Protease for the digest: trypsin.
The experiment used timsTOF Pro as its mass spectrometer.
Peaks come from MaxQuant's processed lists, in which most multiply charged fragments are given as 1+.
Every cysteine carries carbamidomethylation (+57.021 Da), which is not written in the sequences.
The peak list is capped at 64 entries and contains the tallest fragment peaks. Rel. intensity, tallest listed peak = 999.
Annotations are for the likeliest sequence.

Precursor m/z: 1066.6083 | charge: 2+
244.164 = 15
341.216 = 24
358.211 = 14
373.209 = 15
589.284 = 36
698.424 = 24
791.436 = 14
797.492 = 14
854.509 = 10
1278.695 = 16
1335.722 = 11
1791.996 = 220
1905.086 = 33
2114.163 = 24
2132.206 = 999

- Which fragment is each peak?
  244.16 y2 +PK, 373.21 y3 +E, 589.28 y5 +SE, 1278.70 y11, 1335.72 y12 +G, 791.44 y14++ +FV, 1792.00 y16 +PL, 1905.09 y17 +L, 341.22 b3 +NLL, 698.42 b6 +PLF, 797.49 b7 +V, 854.51 b8 +G, 2132.21 precursor, 358.21 internal-PLF

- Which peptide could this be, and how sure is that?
  NLLPLFVGHNLLLVSEEPK, probability 99%

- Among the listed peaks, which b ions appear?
  b3, b6, b7 and b8.